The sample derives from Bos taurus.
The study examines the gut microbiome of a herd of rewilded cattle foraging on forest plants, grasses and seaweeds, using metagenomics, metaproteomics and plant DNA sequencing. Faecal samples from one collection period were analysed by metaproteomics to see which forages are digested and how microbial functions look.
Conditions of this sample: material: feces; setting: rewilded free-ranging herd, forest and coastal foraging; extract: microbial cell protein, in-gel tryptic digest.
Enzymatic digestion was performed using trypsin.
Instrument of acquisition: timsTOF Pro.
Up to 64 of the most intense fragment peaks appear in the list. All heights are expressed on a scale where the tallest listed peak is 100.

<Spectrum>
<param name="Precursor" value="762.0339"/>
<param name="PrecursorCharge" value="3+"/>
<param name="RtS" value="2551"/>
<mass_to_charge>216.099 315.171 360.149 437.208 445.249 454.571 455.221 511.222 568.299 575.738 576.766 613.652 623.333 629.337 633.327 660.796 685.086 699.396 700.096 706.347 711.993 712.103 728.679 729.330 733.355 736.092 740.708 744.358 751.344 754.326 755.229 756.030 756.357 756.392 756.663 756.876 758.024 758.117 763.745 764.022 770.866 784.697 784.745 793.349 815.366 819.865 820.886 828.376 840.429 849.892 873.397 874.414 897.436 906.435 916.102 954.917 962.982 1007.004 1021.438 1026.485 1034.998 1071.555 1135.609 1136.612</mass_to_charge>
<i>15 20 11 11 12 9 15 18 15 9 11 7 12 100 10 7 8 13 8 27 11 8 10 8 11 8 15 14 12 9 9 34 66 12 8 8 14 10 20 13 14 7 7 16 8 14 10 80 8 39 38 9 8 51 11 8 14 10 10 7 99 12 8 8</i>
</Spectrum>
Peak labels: 445.249 = y(5) | 629.337 = y(7) +PS | 315.171 = y(7)^2 | 744.358 = y(8) +D | 873.397 = y(9) +E | 437.208 = y(9)^2 | 793.349 = y(15)^2 | 849.892 = y(16)^2 +L | 906.435 = y(17)^2 +L | 962.982 = y(18)^2 +I | 1034.998 = y(20)^2 +GS | 216.099 = b(2) +SQ | 360.149 = b(4) +GS | 699.396 = b(7) +ILL | 1135.609 = b(11) | 568.299 = b(11)^2 | 706.347 = b(13)^2 +EM(ox) | 770.866 = b(14)^2 +E | 828.376 = b(15)^2 +D | 897.436 = y(17)-H2O^2 | 1026.485 = y(20)-NH3^2 | 455.221 = b(5)-H2O | 819.865 = b(15)-NH3^2 | 756.030 = precursor-H2O^3 | 756.357 = precursor-NH3^3 | 1136.612 = b(11) 13C
Match: SQGSILLEHVAEM(ox)EDPSAGAAR
Match confidence: 90%
Not ruled out: none
Modifications: oxidation on M13; Molecular formula: C94H154N28O36S; Precursor error: -0.1 ppm; From protein: Hexokinase-3 (HK3, A0A3Q1LR63); Position in protein: 343-364; Order not fixed by the main ion series: S1-Q2, G3-S4, E8-A11, E12-M13, P16-S17, A18-R22